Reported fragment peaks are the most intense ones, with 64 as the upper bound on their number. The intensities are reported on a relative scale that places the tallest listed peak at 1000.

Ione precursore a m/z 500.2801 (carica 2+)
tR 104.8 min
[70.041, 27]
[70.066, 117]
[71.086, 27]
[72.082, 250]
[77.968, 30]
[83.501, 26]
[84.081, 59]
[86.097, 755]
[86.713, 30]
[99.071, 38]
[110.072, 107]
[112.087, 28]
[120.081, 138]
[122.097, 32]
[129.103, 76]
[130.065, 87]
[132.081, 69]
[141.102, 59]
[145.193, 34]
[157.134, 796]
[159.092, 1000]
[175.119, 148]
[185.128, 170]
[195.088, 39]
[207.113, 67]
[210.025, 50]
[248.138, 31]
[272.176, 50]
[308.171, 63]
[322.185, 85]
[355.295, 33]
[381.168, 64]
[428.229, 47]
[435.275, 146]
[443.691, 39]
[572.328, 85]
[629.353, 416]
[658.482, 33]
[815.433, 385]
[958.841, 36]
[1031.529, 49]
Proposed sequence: ALWGHIFR (prob. 0.99)
Modified residues: none; Calculated monoisotopic mass: 998.5450 Da; Error: +0.6 ppm; Matched intensity: 77%; Bond coverage: 6 of 7; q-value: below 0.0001; Protein match: Uncharacterized protein (LtaPh_3028900, A0A640KMF6); Position in protein: 264-271; Organism: Leishmania tarentolae; Observed mass: 998.546 Da; Order not fixed by the main ion series: A1-L2
Ion assignments:
- 175.12: y1
- 322.19: y2
- 435.28: y3
- 572.33: y4
- 629.35: y5
- 815.43: y6
- 185.13: b2
- 428.23: b4
- 157.13: a2
- 195.09: GH internal
- 308.17: GHI internal
- 381.17: WGH internal
- 86.10: immonium L/I
- 110.07: immonium H
- 112.09: immonium R-NH3
- 120.08: immonium F
- 159.09: immonium W

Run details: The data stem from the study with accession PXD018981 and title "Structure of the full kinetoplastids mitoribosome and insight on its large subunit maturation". Species listed for the study: Leishmania tarentolae and Trypanosoma cruzi cruzi. Digestion enzyme: trypsin. For these measurements the instrument was Q Exactive.